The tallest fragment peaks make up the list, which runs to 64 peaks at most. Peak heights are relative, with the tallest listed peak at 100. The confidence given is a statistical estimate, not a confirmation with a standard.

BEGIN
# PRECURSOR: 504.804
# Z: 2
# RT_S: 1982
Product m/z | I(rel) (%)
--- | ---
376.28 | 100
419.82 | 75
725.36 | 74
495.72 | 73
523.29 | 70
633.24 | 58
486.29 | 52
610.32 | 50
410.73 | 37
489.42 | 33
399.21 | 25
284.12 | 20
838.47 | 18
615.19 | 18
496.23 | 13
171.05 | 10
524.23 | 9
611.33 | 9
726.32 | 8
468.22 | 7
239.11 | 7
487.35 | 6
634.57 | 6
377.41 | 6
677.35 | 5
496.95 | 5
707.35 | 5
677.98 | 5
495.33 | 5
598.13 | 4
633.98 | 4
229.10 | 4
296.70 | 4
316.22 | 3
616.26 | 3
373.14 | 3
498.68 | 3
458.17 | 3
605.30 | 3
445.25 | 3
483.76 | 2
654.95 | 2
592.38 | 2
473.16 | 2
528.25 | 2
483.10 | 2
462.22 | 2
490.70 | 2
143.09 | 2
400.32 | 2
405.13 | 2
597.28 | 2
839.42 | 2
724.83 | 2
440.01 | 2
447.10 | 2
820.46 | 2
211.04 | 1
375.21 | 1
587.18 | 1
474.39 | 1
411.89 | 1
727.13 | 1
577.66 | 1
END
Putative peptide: GILDSFK[TMT6plex]
Chance of being right: 99%
Mods: a TMT 6/10/11-plex tag on K7
Calculated mass: 1007.5854 Da
Backbone bonds with an ion: 5 of 6
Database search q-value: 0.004
From protein: ATP synthase subunit alpha (atpA, P0ABB2)
Protein positions: 502-508
Precursor neutral mass: 1007.593 Da
Labelled peaks:
y1 376.28
y5++ 419.82
y4 725.36
precursor-H2O++ 495.72
y2 523.29
b6 633.24
b5 486.29
y3 610.32
b4 399.21
b3 284.12
y5 838.47
b6-H2O 615.19
b2 171.05
y2 isotope 524.23
y3 isotope 611.33
y4 isotope 726.32
b5-H2O 468.22
b5 isotope 487.35
y1 isotope 377.41
y4-H2O 707.35
a5 458.17
a6 605.30
y3-H2O 592.38
b4 isotope 400.32
y5 isotope 839.42

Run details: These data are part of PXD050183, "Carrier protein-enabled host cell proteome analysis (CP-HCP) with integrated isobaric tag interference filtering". This sample is of Escherichia coli origin. Sample conditions: strain: DH5-alpha; material: cell lysate digest; medium: LB broth. The peptides come from proteins digested with trypsin. Acquired on Orbitrap Fusion with CID. Fragment masses are of low resolution, good to about 0.5 m/z.